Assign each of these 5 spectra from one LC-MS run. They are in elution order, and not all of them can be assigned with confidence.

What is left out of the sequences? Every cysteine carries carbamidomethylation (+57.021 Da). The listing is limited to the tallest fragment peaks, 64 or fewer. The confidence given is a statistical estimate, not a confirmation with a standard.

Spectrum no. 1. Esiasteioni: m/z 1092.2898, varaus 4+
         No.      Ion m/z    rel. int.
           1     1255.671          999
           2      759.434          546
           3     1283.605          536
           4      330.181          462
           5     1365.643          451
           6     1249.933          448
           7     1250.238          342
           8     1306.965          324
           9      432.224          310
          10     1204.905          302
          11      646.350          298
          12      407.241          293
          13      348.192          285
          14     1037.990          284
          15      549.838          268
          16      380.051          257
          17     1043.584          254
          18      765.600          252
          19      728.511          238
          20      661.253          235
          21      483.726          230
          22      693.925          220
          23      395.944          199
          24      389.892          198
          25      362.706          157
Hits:
#1 LSFVAVDYEQEMETSKTSSSIEKNYELPDGQVITIGAER via the M+2 peak [uncertain, 55%]
Fragment matches:
- b3-H2O, 330.181
- b3, 348.192
- y4, 432.224
- y6, 646.350
- y7, 759.434
- y10, 1043.584
- y33^3, 1249.933
- y12, 1255.671

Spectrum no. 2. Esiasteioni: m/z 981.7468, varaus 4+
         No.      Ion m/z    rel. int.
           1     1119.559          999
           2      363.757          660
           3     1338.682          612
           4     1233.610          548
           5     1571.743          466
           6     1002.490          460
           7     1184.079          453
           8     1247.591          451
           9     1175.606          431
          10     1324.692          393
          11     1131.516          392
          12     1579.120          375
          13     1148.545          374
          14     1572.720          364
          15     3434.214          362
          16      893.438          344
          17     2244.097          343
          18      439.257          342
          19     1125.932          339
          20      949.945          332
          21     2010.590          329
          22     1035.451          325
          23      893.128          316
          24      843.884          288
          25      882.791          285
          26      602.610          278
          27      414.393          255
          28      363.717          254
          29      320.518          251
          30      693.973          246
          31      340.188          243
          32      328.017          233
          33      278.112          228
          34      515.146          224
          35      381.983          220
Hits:
#1 YAVICQENGLVPIVEPEILVDGSHDIQKCAAVTER via the M+1 peak [probable, 90%]
Explained intensity: 46%; Bonds covered: 10 of 34
Fragment matches:
- internal PEI, 340.188
- y15^2, 843.884
- y16^2, 893.438
- b9, 1035.451
- y20^2, 1119.559
- b10-NH3, 1131.516
- b10, 1148.545
- y10, 1175.606
- y21^2, 1184.079
- y22^2, 1233.610
- b11, 1247.591
- y24^2, 1338.682
- y14, 1571.743

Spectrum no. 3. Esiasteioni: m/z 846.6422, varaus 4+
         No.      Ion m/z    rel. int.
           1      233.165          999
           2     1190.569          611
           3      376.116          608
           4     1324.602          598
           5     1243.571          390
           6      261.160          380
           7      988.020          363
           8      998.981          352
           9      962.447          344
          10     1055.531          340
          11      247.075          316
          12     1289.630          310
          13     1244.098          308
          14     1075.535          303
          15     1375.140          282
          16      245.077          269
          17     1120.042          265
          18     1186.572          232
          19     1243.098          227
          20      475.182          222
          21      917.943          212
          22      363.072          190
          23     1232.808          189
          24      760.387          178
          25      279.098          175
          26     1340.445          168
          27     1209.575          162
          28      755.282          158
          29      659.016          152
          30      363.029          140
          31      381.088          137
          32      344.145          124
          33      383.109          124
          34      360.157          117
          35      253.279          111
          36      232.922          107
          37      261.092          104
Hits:
#1 FIMDEVYDMELYEWTKVDISDEAQKER via the M+1 peak [probable, 90%]
Explained intensity: 67%; Bonds covered: 11 of 26
Fragment matches:
- a2, 233.165
- internal DE, 245.077
- internal MD, 247.075
- internal ME, 261.092
- b2, 261.160
- internal YD, 279.098
- internal DEV, 344.145
- internal IMD, 360.157
- internal MDE, 376.116
- internal MDEV, 475.182
- y6, 760.387
- y8, 962.447
- y16^2, 998.981
- y17^2, 1055.531
- y9, 1075.535
- y18^2, 1120.042
- y10, 1190.569
- y20^2, 1243.098
- y11, 1289.630
- y21^2, 1324.602

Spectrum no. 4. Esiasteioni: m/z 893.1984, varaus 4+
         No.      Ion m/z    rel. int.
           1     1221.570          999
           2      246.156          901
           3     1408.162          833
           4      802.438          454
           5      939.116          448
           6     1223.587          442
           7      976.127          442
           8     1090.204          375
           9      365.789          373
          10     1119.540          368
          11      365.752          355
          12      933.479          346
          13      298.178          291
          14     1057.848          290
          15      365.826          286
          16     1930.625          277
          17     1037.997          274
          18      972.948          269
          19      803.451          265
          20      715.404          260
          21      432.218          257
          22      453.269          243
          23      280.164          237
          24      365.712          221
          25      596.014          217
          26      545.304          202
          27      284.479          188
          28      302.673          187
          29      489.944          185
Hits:
#1 ITSPLLEPSSVEKIMEIDDHIGCAMSGLIADAR via the M+1 peak [probable, 90%]
Explained intensity: 47%; Bonds covered: 8 of 32
Fragment matches:
- y2, 246.156
- y4, 432.218
- internal PLLE, 453.269
- y5, 545.304
- y7, 715.404
- y8, 802.438
- y9, 933.479
- y26^3, 939.116
- y12, 1221.570
- y26^2, 1408.162

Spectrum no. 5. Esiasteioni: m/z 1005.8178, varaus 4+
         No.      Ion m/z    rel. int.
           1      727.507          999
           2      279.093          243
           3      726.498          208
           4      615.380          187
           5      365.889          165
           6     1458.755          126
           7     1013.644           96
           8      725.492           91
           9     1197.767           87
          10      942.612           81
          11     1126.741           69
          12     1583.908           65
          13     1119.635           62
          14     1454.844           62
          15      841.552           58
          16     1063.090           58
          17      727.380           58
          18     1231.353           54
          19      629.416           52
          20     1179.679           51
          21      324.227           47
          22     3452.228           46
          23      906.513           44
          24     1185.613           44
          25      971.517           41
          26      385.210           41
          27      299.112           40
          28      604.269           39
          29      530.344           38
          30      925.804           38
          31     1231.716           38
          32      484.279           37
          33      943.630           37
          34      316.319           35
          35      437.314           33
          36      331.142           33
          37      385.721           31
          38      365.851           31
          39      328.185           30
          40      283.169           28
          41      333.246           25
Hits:
#1 DLVGVLEDAIRGGYPILIIAEDIEQEALATLVVNKLR via the M+1 peak [probable, 90%]
Explained intensity: 31%; Bonds covered: 16 of 36
Fragment matches:
- internal PIL, 324.227
- b3, 328.185
- b4, 385.210
- internal PILI, 437.314
- b5, 484.279
- y4, 530.344
- y5, 629.416
- y7, 841.552
- y16^2, 906.513
- y8, 942.612
- y9, 1013.644
- y19^2, 1063.090
- y20^2, 1119.635
- y10, 1126.741
- y11, 1197.767
- y34^3, 1231.353
- y13, 1454.844
- b14, 1458.755
- y14, 1583.908

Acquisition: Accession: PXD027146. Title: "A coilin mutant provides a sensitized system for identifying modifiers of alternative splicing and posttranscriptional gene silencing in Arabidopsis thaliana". organism=Arabidopsis thaliana. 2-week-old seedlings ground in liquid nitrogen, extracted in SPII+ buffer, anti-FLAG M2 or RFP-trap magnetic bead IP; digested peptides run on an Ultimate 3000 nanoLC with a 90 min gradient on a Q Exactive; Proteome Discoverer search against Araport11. Sample details: strain: Col-0; material: seedlings; time: 2 weeks old. Peptides were produced with trypsin as the protease. Mass spectrometer: Q Exactive. Fragmentation method: HCD.